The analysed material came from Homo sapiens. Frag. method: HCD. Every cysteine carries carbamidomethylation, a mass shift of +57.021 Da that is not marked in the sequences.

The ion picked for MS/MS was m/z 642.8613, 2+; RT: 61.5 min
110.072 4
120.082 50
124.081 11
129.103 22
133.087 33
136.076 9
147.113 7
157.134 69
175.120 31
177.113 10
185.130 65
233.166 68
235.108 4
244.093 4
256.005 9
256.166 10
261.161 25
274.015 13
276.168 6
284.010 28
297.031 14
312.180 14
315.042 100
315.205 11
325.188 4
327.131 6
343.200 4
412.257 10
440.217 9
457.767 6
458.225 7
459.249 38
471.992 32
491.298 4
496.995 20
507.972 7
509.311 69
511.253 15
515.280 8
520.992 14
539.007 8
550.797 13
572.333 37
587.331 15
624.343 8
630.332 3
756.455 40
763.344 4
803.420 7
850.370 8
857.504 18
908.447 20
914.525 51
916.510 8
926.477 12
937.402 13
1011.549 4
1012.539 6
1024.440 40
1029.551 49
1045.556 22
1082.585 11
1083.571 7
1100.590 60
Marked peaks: {"immonium H": 110.072, "immonium F": 120.082, "a2": 157.134, "y1": 175.120, "b2": 185.130, "internal IF-CO": 233.166, "internal ADG": 244.093, "b3": 256.166, "internal IF": 261.161, "y2": 312.180, "internal GTLA": 343.200, "y8(2+)": 457.767, "y3": 459.249, "b6-H2O": 511.253, "y9(2+)": 515.280, "y10(2+)": 550.797, "y4": 572.333, "b7-H2O": 624.343, "y6": 756.455, "y7": 857.504, "y8": 914.525, "y9-H2O": 1011.549, "y9": 1029.551, "y10-H2O": 1082.585, "y10-NH3": 1083.571, "y10": 1100.590}
Ranked matches:
#1 ALADGTLAIFHR, confident
Mods: none; Chemical formula: C58H93N17O16; Calculated monoisotopic mass: 1283.6986 Da; Matched intensity: 53%; Backbone bonds with an ion: 9 of 11; Order not fixed by the main ion series: A1-L2, L7-A8